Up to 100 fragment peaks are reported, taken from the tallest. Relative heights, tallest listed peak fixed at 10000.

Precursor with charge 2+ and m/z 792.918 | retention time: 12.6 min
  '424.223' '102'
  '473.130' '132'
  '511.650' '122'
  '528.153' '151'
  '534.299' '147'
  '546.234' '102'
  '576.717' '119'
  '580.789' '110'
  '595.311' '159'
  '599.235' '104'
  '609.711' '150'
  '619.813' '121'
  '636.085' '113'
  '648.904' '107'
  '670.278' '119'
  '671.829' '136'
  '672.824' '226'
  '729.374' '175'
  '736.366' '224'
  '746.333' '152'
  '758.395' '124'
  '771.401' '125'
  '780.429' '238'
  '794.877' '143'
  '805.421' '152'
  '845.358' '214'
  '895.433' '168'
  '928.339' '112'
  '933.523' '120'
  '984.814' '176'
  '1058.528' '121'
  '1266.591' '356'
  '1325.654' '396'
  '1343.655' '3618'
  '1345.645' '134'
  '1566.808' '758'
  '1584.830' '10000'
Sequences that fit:
1. IKPSTYN[Deamidated]GKPTYSK | likely, 75%
Measured neutral mass: 1583.821 Da
Fragment ions:
* 1584.830 = prec
* 1343.655 = y12
* 1325.654 = y12-18
* 780.429 = y7
* 736.366 = y13^2
* 595.311 = y5
* 805.421 = b7
* 1058.528 = y9

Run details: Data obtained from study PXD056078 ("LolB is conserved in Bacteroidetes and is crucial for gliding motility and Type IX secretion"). The sample comes from Flavobacterium johnsoniae. Proteins were digested with trypsin. Acquisition was done on timsTOF Pro.